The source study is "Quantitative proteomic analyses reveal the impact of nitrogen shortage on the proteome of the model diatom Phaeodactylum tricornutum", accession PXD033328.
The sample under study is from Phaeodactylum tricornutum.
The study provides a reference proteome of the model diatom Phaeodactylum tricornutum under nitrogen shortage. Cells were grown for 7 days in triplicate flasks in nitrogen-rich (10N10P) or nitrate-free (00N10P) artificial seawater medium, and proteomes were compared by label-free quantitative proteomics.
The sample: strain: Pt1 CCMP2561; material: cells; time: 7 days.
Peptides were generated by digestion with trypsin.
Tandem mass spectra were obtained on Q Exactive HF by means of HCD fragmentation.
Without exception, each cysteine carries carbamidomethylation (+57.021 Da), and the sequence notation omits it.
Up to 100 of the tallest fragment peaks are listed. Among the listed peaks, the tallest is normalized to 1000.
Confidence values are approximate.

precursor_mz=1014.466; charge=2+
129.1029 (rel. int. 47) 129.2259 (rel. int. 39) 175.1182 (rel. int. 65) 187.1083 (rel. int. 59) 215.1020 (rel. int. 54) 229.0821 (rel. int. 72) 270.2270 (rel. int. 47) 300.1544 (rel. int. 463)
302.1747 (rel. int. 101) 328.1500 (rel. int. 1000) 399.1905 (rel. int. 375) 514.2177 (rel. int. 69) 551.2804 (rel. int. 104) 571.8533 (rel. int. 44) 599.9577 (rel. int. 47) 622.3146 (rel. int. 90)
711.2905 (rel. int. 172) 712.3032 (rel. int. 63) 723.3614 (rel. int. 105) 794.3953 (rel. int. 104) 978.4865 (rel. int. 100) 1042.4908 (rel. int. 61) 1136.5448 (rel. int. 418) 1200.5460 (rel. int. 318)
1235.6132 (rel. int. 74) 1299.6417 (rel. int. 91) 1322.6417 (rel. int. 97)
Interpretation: [Acetyl]-ADVADQSVGTTM[Oxidation]ATASSTTR, probable
Monoisotopic mass: 2026.9113 Da; Bond coverage: 12 of 19; From protein: Uncharacterized protein (PTTT1_LOCUS50570, A0A8J9TE73); Residues: 50-69; Taxon: Phaeodactylum tricornutum; Observed mass: 2026.917 Da; Order not shown by the fragments: A1-D2, Q6-S7, G9-T10, T11-M12, S16-T19
Assignments:
m/z 175.1182: y(1)
m/z 551.2804: y(5)
m/z 622.3146: y(6)
m/z 723.3614: y(7)
m/z 794.3953: y(8)
m/z 1042.4908: y(10)
m/z 1200.5460: y(12)
m/z 1299.6417: y(13)
m/z 229.0821: b(2)
m/z 328.1500: b(3)
m/z 399.1905: b(4)
m/z 514.2177: b(5)
m/z 978.4865: y(10)-CH4SO
m/z 711.2905: b(7)-H2O
m/z 300.1544: a(3)
m/z 187.1083: internal-SV
m/z 215.1020: internal-DV